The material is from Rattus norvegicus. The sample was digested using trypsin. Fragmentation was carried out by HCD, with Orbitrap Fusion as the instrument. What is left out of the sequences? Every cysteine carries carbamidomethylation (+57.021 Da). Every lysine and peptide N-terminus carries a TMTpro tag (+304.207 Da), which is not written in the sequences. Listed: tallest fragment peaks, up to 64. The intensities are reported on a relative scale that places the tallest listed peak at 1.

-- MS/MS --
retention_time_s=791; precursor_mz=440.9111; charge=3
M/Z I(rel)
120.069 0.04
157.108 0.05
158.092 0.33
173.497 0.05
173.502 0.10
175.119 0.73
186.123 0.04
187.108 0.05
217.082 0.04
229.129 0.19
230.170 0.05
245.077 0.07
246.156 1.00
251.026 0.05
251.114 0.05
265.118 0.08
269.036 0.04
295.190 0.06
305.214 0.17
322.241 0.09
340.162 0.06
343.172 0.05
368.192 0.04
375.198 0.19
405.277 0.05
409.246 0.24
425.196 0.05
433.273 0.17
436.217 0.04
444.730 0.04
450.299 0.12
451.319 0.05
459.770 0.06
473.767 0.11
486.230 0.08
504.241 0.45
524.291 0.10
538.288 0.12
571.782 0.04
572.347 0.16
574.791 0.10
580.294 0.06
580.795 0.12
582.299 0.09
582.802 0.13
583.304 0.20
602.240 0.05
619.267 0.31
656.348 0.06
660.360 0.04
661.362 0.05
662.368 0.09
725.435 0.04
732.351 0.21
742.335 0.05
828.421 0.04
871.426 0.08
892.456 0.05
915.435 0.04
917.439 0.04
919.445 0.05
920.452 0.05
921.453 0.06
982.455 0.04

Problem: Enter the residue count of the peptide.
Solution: The peptide is 8 residues long.

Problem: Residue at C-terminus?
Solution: Residue: arginine (R).

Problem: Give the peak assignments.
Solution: 175.119 is y1 +R | 246.156 is y2 +A | 375.198 is y3 +E | 504.241 is y4 +E | 619.267 is y5 +D | 732.351 is y6 +L | 444.730 is y7²⁺ +R | 433.273 is b1 +Q | 295.190 is b2²⁺ +R | 409.246 is b4²⁺ +LD | 473.767 is b5²⁺ +E | 538.288 is b6²⁺ +E | 157.108 is y1-H2O | 158.092 is y1-NH3 | 229.129 is y2-NH3 | 486.230 is y4-H2O | 602.240 is y5-NH3 | 871.426 is y7-NH3 | 436.217 is y7-NH3²⁺ | 572.347 is b2-NH3 | 405.277 is a1 | 217.082 is internal-DE-CO | 245.077 is internal-DE | 305.214 is intact tag

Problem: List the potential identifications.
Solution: {"QRLDEEAR": 0.99}

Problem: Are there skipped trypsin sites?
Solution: 1 missed: after R2.

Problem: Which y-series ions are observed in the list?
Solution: y1, y2, y3, y4, y5, y6 and y7.

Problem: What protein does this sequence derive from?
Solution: Neurofilament heavy polypeptide (Nefh, P16884), residues 179 to 186.

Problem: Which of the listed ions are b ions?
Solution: b1, b2, b4, b5 and b6.